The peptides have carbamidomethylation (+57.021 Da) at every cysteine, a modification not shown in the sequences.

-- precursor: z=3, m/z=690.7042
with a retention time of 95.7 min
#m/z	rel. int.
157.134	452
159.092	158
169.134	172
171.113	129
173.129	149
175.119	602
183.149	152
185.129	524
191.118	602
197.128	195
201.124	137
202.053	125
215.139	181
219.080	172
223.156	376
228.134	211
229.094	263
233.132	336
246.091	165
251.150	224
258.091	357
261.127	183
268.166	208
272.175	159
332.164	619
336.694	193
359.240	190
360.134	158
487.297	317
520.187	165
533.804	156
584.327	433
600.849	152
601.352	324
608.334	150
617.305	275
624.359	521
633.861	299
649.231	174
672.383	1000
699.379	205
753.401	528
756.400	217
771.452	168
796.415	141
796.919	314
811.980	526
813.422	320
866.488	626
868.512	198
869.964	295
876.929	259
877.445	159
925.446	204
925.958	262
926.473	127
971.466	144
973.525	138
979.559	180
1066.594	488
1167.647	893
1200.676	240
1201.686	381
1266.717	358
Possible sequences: {"LAM(+15.99)LNNMVTSLLEHQAIR": "90%"}
Modifications: oxidation on M3
Elemental formula: C88H152N26O27S2
Calculated mass: 2069.0762 Da
Precursor mass error: +7.0 ppm
Cleavages seen: 15 of 17
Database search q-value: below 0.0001
Taxon: Myxococcus xanthus
Observed mass: 2069.091 Da
Assignments: a2 at 157.134; internal VT-28 at 173.129; y1 at 175.119; b2 at 185.129; internal VT at 201.124; internal AM(+15.99) at 219.080; internal LN at 228.134; internal NN at 229.094; internal M(+15.99)L-28 at 233.132; internal NM at 246.091; internal M(+15.99)L at 261.127; b3-64 at 268.166; b3 at 332.164; y3 at 359.240; internal NNM at 360.134; y4 at 487.297; y9^2 at 533.804; y10^2 at 584.327; y5 at 624.359; y11^2 at 633.861; y12^2 at 699.379; y6 at 753.401; y13^2 at 756.400; y14^2 at 813.422; y7 at 866.488; y15^2 at 869.964; y8 at 979.559; y9 at 1066.594; y10 at 1167.647; y11 at 1266.717

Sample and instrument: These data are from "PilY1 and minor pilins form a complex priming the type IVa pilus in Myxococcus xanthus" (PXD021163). The sample material stems from Myxococcus xanthus DK 1622. Recorded for this sample: strain: DK1622 derivative. Protease used: trypsin. Measurements were performed with Q Exactive as the instrument.